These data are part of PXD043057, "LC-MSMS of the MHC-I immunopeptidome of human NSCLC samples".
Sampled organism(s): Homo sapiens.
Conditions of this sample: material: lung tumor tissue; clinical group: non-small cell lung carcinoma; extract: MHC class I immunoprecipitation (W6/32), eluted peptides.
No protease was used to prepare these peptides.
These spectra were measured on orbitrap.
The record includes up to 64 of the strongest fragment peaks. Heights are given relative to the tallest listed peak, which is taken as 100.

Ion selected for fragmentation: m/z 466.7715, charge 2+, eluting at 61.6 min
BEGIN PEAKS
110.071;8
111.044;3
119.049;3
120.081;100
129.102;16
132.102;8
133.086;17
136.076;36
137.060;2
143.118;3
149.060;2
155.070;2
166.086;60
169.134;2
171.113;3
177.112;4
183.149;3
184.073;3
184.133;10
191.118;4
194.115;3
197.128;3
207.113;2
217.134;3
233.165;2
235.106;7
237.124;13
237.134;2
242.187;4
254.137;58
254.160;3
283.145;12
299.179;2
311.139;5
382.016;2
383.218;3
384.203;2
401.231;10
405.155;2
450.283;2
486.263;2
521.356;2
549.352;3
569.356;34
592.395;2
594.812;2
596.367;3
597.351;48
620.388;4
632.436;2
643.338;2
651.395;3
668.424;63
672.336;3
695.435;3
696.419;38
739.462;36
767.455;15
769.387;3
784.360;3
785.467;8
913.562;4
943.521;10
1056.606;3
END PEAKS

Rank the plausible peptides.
{"FPRPVVAF": "confident"}

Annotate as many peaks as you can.
ion	m/z
immonium F	120.08
int. VA-CO	143.12
y1	166.09
int. PV-CO	169.13
int. VA	171.11
int. PV	197.13
a2	217.13
y2	237.12
int. PR	254.16
b5 2+	299.18
b3-H2O	383.22
b3-NH3	384.20
b3	401.23
int. PRPV	450.28
int. PRPVV	549.35
a5	569.36
b5	597.35
int. PRPVVA	620.39
a6	668.42
b6	696.42
a7	739.46
b7	767.46
y7	785.47

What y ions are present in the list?
y1, y2 and y7.